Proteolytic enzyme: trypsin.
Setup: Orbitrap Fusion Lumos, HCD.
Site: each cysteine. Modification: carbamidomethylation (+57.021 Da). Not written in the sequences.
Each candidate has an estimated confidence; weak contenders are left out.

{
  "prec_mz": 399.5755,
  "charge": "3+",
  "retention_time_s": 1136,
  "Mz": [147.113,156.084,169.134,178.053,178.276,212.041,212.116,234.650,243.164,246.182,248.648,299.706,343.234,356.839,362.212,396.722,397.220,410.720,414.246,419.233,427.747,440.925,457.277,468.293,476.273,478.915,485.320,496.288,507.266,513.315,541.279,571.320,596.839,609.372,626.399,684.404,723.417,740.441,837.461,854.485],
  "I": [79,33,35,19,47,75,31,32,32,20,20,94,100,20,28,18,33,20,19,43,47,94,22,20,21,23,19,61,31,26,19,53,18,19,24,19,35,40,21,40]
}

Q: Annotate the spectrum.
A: 147.113 (y1) | 246.182 (y2) | 248.648 (b4-NH3^2+) | 343.234 (y3) | 362.212 (b6-NH3^2+) | 397.220 (b3-NH3) | 414.246 (b3) | 419.233 (b7-NH3^2+) | 427.747 (b7^2+) | 457.277 (y4) | 476.273 (b8^2+) | 485.320 (a4) | 496.288 (b4-NH3) | 513.315 (b4) | 571.320 (y5) | 609.372 (b5-NH3) | 626.399 (b5) | 684.404 (y6) | 723.417 (b6-NH3) | 740.441 (b6) | 837.461 (b7-NH3) | 854.485 (b7)

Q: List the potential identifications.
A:
* KREVLNNPVK (prob. 0.99)

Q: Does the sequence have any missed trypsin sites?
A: Yes, 2; the enzyme did not cut after K1 and R2.

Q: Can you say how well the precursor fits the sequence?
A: Calculated m/z 399.5752 implies an error of +0.8 ppm.

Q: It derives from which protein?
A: Pre-mRNA-splicing factor CWC25 homolog (CWC25, Q9NXE8, Homo sapiens), residues 150 to 159; it is shared, with other genes numbering 1.

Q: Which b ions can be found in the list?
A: b3, b4, b5, b6, b7 and b8.